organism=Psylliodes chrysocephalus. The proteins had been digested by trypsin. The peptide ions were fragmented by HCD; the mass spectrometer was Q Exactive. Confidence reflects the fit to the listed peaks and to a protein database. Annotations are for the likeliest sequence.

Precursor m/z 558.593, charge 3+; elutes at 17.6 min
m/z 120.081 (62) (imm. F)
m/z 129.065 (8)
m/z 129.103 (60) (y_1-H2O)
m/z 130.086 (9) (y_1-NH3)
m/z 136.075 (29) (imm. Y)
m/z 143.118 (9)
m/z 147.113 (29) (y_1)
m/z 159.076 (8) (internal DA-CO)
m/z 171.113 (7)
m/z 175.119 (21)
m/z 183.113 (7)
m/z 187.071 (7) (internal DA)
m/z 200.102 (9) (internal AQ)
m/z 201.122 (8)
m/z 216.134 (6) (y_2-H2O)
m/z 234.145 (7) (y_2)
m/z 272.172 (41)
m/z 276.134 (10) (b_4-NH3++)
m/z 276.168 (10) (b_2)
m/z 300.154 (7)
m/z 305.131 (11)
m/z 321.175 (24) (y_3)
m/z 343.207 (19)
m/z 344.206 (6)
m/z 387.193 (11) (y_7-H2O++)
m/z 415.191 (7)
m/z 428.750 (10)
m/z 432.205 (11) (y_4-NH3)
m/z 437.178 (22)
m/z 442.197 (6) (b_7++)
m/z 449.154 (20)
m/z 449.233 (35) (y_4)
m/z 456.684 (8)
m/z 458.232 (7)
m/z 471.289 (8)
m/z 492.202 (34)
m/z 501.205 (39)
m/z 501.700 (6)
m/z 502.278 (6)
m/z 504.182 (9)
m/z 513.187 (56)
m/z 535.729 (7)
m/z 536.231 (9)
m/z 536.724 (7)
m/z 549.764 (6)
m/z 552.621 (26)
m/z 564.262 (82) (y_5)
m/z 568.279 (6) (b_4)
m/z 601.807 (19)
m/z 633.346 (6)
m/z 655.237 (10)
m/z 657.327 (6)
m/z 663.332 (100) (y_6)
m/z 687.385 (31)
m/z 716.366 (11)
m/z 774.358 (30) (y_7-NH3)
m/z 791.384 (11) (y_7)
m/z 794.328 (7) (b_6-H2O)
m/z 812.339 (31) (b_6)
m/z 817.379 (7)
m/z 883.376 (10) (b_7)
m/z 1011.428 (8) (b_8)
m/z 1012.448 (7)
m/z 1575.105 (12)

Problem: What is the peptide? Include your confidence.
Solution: FKEYEDAQVDQSSK, 99%

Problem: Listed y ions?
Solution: y1, y2, y3, y4, y5, y6 and y7.

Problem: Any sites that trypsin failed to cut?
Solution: 1, C-terminal to K2.